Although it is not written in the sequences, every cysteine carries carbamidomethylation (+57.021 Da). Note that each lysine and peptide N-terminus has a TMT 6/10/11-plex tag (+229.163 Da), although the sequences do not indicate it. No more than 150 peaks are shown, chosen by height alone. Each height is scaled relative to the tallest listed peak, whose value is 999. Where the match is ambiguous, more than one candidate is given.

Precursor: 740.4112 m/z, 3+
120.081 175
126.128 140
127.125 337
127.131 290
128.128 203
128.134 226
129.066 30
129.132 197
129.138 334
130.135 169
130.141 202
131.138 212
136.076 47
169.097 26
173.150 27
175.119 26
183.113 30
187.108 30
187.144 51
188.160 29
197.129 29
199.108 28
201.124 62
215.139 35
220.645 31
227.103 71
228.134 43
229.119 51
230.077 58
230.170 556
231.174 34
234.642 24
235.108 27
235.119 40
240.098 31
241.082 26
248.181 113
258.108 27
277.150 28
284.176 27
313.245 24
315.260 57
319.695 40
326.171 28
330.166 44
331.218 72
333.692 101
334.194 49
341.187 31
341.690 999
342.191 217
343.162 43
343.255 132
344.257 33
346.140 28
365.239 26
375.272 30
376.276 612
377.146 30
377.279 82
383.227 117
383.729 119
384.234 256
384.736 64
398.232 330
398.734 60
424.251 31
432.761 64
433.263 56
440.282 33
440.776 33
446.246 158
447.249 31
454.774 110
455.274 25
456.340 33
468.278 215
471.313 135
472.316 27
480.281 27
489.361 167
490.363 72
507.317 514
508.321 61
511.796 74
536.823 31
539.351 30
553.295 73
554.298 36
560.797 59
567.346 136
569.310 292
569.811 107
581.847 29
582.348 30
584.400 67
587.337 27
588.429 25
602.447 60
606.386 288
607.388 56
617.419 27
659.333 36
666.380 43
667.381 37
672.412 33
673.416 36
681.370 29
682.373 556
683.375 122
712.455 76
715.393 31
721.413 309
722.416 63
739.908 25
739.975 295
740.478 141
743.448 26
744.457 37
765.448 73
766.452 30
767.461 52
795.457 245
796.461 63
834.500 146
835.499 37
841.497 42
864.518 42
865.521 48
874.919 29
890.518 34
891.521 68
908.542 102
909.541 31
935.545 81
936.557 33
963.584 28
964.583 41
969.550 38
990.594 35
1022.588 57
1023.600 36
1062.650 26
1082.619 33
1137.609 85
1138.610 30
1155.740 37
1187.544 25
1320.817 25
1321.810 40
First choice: THVDILNDFTLDVMK (high)
Chemical formula: C94[13C]8H165N21[15N]2O29S; Precursor error: +2.0 ppm; Share of listed intensity explained: 69%; Bonds covered: 14 of 14; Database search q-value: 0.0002; Organism: Homo sapiens
Peak identities:
- b4^2+, 341.690
- y1, 376.276
- tag ion, 230.170
- b4, 682.373
- y2, 507.317
- reporter, 127.125
- reporter, 129.138
- b5^2+, 398.232
- y4, 721.413
- b8^2+, 569.310
- reporter, 127.131
- y3, 606.386
- b5, 795.457
- reporter, 128.134
- b4^2+ isotope, 342.191
- b2, 468.278
- reporter, 131.138
- reporter, 128.128
- reporter, 130.141
- reporter, 129.132
- immonium F, 120.081
- reporter, 130.135
- y5, 834.500
- reporter, 126.128
- b3, 567.346
- b4 isotope, 683.375
- b6^2+, 454.774
- b8^2+ isotope, 569.811
- b6, 908.542
- b8, 1137.609
- y1 isotope, 377.279
- y6, 935.545
- b7^2+, 511.796
- b1, 331.218
- b5 isotope, 796.461
- y4 isotope, 722.416
- int. DI-28, 201.124
- y2 isotope, 508.321
- b5^2+ isotope, 398.734
- b8-17^2+, 560.797
- int. ND, 230.077
- b7, 1022.588
- y3 isotope, 607.388
- a5, 767.461
- int. TL-28, 187.144
- int. DI, 229.119
- int. TLD, 330.166
- int. LND, 343.162
- int. LN, 228.134
- y5 isotope, 835.499
- b7 isotope, 1023.600
- int. TL, 215.139
- tag ion isotope, 231.174
- a2, 440.282
- y7, 1082.619
- b6 isotope, 909.541
- a3, 539.351
- b8 isotope, 1138.610
- int. NDF, 377.146
- int. TL-18, 197.129
- b3^2+, 284.176
- b6^2+ isotope, 455.274
- b2^2+, 234.642

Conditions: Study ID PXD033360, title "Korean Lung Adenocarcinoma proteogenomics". Species of origin: Homo sapiens. Recorded for this sample: material: lung tissue; clinical group: never-smoker lung adenocarcinoma without EGFR or ALK alteration; extract: tryptic peptides, high-pH reversed-phase fraction, global proteome; fraction: 24. Cleaved with trypsin. How were the spectra acquired? On Q Exactive, using HCD.